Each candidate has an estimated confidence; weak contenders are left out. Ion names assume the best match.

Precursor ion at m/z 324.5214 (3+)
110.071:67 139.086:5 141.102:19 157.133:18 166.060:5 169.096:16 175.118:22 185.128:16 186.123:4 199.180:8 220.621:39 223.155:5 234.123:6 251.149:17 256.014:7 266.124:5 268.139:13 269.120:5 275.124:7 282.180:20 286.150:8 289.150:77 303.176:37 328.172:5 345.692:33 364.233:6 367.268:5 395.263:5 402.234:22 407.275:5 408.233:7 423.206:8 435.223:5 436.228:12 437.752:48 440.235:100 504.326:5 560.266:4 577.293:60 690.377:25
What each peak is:
imm. H: 110.071
a2: 141.102
internal-AL-CO: 157.133
b2: 169.096
y1: 175.118
internal-AL: 185.128
y3 2+: 220.621
internal-LH-CO: 223.155
internal-LH: 251.149
internal-HQ: 266.124
internal-HH: 275.124
b3: 282.180
y2-NH3: 286.150
y4 2+: 289.150
y2: 303.176
y5 2+: 345.692
internal-LLH: 364.233
a4: 367.268
b4: 395.263
y6 2+: 402.234
y3-NH3: 423.206
y7 2+: 437.752
y3: 440.235
y4-NH3: 560.266
y4: 577.293
y5: 690.377
Rank 1: PALLHHQR
Match probability: 99%
Close rivals: none
Formula: C43H70N16O10
Precursor error: -3.8 ppm
Backbone bonds with an ion: 7 of 7
Protein: Zinc finger protein 324B (ZNF324B, Q6AW86)
Protein's organism: Homo sapiens
Precursor neutral mass: 970.542 Da

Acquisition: Species: Homo sapiens. The peptides come from proteins digested with trypsin. For these spectra the fragmentation method was HCD.